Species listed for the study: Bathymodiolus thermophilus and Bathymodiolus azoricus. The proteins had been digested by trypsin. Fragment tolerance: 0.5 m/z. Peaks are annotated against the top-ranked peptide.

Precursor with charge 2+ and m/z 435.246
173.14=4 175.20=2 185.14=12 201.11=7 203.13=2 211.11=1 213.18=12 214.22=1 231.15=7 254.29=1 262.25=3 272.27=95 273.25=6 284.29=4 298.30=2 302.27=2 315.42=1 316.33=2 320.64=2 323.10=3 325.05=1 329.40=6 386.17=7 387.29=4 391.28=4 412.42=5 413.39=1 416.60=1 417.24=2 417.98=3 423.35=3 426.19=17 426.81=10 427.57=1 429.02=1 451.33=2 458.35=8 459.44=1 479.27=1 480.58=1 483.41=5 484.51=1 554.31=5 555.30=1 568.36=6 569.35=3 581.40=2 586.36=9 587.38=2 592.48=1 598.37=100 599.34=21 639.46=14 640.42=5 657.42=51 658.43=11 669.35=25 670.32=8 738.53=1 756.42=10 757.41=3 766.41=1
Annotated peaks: {"175.20": "y1", "272.27": "y2", "387.29": "y3", "458.35": "y4", "586.36": "y5", "657.42": "y6", "329.40": "y6++", "213.18": "b2", "284.29": "b3", "412.42": "b4", "483.41": "b5", "598.37": "b6", "568.36": "y5-H2O", "639.46": "y6-H2O", "581.40": "b6-NH3", "185.14": "a2", "426.19": "p-H2O++", "413.39": "b4 iso1", "459.44": "y4 iso1", "484.51": "b5 iso1", "587.38": "y5 iso1", "599.34": "b6 iso1", "658.43": "y6 iso1"}
Best match: VIAQADPR
Est. probability: 0.99
Mods: none
Calculated monoisotopic mass: 868.4767 Da
Intensity explained: 73%
Bond coverage: 6 of 7
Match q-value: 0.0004
Observed mass: 868.477 Da
Order not fixed by the main ion series: V1-I2